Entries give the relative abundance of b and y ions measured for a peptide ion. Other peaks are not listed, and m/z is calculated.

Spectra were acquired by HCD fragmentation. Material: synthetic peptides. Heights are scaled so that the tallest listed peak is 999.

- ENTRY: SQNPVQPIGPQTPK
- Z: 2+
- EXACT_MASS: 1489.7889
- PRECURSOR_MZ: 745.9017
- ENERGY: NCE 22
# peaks
(216.098,370) b2;
(244.166,130) y2;
(330.141,300) b3;
(345.213,40) y3;
(427.194,30) b4;
(526.262,140) b5;
(570.325,60) y5;
(581.335,370) y11 2+;
(627.346,220) y6;
(638.356,569) y12 2+;
(654.321,420) b6;
(740.430,20) y7;
(837.483,999) y8;
(864.457,100) b8;
(921.479,30) b9;
(965.541,200) y9;
(1064.610,40) y10;
(1146.590,20) b11;
(1161.663,460) y11;
(1247.638,60) b12;
(1275.706,110) y12
//

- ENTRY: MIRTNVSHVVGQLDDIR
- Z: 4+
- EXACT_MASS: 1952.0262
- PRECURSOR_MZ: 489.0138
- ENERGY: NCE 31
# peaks
(175.119,200) y1;
(201.120,60) b3 2+;
(245.132,20) b2;
(288.203,999) y2;
(316.174,20) y5 2+;
(403.230,290) y3;
(470.245,749) b8 2+;
(518.257,599) y4;
(519.779,569) b9 2+;
(569.313,300) b10 2+;
(570.308,80) y15 3+;
(597.824,230) b11 2+;
(616.324,70) b5;
(631.341,230) y5;
(661.854,250) b12 2+;
(715.392,30) b6;
(802.424,200) b7;
(939.483,110) b8;
(1038.551,20) b9
//

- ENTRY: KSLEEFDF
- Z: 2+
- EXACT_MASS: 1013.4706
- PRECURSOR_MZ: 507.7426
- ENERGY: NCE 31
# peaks
(166.086,999) y1;
(216.134,30) b2;
(281.113,380) y2;
(329.218,70) b3;
(428.182,20) y3;
(458.261,120) b4;
(587.304,290) b5;
(734.372,170) b6;
(849.399,579) b7
//

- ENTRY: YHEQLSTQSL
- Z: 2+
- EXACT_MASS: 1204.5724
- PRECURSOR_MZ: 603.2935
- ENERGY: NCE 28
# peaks
(110.071,20) immonium H;
(132.102,330) y1;
(219.134,999) y2;
(301.130,280) b2;
(336.161,40) b5 2+;
(347.193,100) y3;
(379.677,50) b6 2+;
(430.172,140) b3;
(448.240,40) y4;
(494.230,40) b8 2+;
(535.272,40) y5;
(537.746,260) b9 2+;
(558.231,330) b4;
(648.356,10) y6;
(671.315,709) b5;
(758.347,410) b6;
(859.394,190) b7;
(987.453,450) b8;
(1074.485,120) b9
//

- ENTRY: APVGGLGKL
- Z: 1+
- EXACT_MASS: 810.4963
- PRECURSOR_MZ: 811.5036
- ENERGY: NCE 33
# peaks
(169.097,340) b2;
(260.197,260) y2;
(268.166,180) b3;
(317.218,390) y3;
(325.187,160) b4;
(382.208,370) b5;
(430.302,210) y4;
(487.324,350) y5;
(495.293,659) b6;
(544.345,999) y6;
(552.314,260) b7;
(643.414,180) y7;
(680.409,709) b8;
(740.466,470) y8
//

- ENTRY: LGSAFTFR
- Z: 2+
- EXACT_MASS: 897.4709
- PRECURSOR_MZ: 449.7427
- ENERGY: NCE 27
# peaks
(171.113,430) b2;
(175.119,70) y1;
(258.145,150) b3;
(285.655,80) y4 2+;
(322.187,80) y2;
(329.182,30) b4;
(364.690,20) y6 2+;
(423.235,350) y3;
(570.303,729) y4;
(641.341,300) y5;
(728.373,599) y6;
(785.394,999) y7
//

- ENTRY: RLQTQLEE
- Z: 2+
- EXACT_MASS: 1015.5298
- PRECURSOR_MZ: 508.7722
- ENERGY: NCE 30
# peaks
(148.060,559) y1;
(270.192,40) b2;
(277.103,90) y2;
(314.182,110) b5 2+;
(370.724,80) b6 2+;
(390.187,60) y3;
(398.251,260) b3;
(499.299,160) b4;
(627.357,999) b5;
(740.441,819) b6;
(869.484,629) b7
//

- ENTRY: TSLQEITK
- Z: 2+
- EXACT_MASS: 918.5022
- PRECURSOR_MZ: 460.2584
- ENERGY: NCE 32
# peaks
(147.113,285) y1;
(189.087,680) b2;
(248.160,538) y2;
(302.171,22) b3;
(309.676,22) y5 2+;
(361.245,340) y3;
(366.219,99) y6 2+;
(409.735,22) y7 2+;
(430.230,33) b4;
(490.287,494) y4;
(559.272,33) b5;
(618.346,779) y5;
(672.356,22) b6;
(731.430,999) y6;
(818.462,494) y7
//

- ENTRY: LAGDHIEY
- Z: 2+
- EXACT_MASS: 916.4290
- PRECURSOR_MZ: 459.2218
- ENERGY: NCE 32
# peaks
(182.081,440) y1;
(185.128,320) b2;
(247.622,10) b5 2+;
(311.124,140) y2;
(357.177,10) b4;
(368.685,10) b7 2+;
(424.208,100) y3;
(494.236,999) b5;
(561.267,170) y4;
(607.320,110) b6;
(676.294,30) y5;
(733.315,290) y6;
(736.362,110) b7;
(804.352,569) y7
//

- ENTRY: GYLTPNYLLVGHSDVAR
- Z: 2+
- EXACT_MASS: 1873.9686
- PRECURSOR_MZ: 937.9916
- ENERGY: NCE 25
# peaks
(175.119,30) y1;
(221.092,120) b2;
(246.156,20) y2;
(334.176,250) b3;
(345.224,70) y3;
(435.224,260) b4;
(460.251,30) y4;
(547.283,60) y5;
(672.357,20) y12 2+;
(684.342,70) y6;
(720.883,999) y13 2+;
(741.364,380) y7;
(771.407,330) y14 2+;
(809.383,40) b7;
(827.949,100) y15 2+;
(840.432,200) y8;
(922.467,40) b8;
(953.516,220) y9;
(1035.551,30) b9;
(1066.600,140) y10;
(1134.619,40) b10;
(1229.664,50) y11;
(1328.700,20) b12;
(1343.707,40) y12;
(1440.759,589) y13;
(1530.759,20) b14;
(1541.807,60) y14
//

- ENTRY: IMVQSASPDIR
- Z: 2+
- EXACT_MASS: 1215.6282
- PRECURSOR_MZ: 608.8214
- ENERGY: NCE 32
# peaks
(175.119,120) y1;
(245.132,759) b2;
(288.203,859) y2;
(344.200,70) b3;
(403.230,10) y3;
(437.225,20) y8 2+;
(500.283,160) y4;
(587.315,230) y5;
(658.352,300) y6;
(745.384,999) y7;
(873.442,639) y8;
(972.511,569) y9;
(1103.551,90) y10
//

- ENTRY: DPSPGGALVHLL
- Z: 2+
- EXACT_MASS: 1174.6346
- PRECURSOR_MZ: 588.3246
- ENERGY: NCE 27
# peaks
(132.102,20) y1;
(213.087,350) b2;
(245.186,80) y2;
(300.119,809) b3;
(382.245,160) y3;
(397.172,40) b4;
(438.769,999) y9 2+;
(454.193,30) b5;
(466.235,250) b10 2+;
(481.313,60) y4;
(482.285,490) y10 2+;
(511.215,10) b6;
(522.777,180) b11 2+;
(530.811,100) y11 2+;
(594.397,60) y5;
(665.434,30) y6;
(695.336,20) b8;
(722.456,60) y7;
(779.477,150) y8;
(794.404,50) b9;
(876.530,849) y9;
(931.463,30) b10;
(963.562,150) y10
//

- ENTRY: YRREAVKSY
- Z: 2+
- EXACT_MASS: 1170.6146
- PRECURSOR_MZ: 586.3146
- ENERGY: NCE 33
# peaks
(182.081,50) y1;
(269.113,120) y2;
(397.208,90) y3;
(452.262,430) b7 2+;
(495.778,80) b8 2+;
(496.277,100) y4;
(504.783,999) y8 2+;
(775.421,50) b6
//

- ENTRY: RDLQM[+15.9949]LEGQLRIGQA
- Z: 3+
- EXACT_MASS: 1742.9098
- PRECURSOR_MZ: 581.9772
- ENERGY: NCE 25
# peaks
(218.114,40) y2;
(257.143,100) b4 2+;
(272.135,10) b2;
(275.135,50) y3;
(330.660,999) b5 2+;
(385.219,50) b3;
(387.202,150) b6 2+;
(388.219,60) y4;
(393.235,20) y7 2+;
(421.746,40) y8 2+;
(451.724,200) b7 2+;
(480.234,50) b8 2+;
(486.267,20) y9 2+;
(513.278,360) b4;
(542.809,20) y10 2+;
(544.320,200) y5;
(600.806,40) b10 2+;
(616.327,20) y11 2+;
(657.404,230) y6;
(660.313,579) b5;
(678.856,240) b11 2+;
(735.398,130) b12 2+;
(763.909,180) b13 2+;
(773.397,240) b6;
(785.463,90) y7;
(827.938,180) b14 2+;
(842.484,589) y8;
(902.440,110) b7;
(959.461,30) b8;
(971.527,200) y9;
(1084.611,50) y10;
(1087.520,30) b9
//